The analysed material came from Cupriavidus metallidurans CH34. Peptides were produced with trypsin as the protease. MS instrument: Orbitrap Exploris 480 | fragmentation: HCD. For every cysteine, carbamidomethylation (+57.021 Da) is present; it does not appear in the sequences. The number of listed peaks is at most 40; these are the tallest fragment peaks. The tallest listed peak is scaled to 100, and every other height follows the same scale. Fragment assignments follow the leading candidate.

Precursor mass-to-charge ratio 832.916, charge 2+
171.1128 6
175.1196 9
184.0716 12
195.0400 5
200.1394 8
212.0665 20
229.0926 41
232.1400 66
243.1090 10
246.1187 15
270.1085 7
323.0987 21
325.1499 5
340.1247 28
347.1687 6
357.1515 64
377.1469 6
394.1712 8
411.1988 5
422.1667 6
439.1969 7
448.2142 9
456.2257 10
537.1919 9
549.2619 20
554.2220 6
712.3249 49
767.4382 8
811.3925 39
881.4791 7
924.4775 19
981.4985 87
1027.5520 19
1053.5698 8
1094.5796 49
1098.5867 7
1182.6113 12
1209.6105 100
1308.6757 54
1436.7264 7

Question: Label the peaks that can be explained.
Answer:
- y11, 1209.6105
- y9, 981.4985
- y2, 232.1400
- b3, 357.1515
- y12, 1308.6757
- y6, 712.3249
- y10, 1094.5796
- b2, 229.0926
- y7, 811.3925
- b3-17, 340.1247
- b2-17, 212.0665
- y5, 549.2619
- y8, 924.4775
- int(NQ), 243.1090
- y1, 175.1196
- y4, 448.2142
- b4-17, 439.1969
- y13, 1436.7264
- y3, 347.1687
- int(LG), 171.1128
- b5-17, 554.2220

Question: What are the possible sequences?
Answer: {"NNQVDLGLVYTTDGR": "99%"}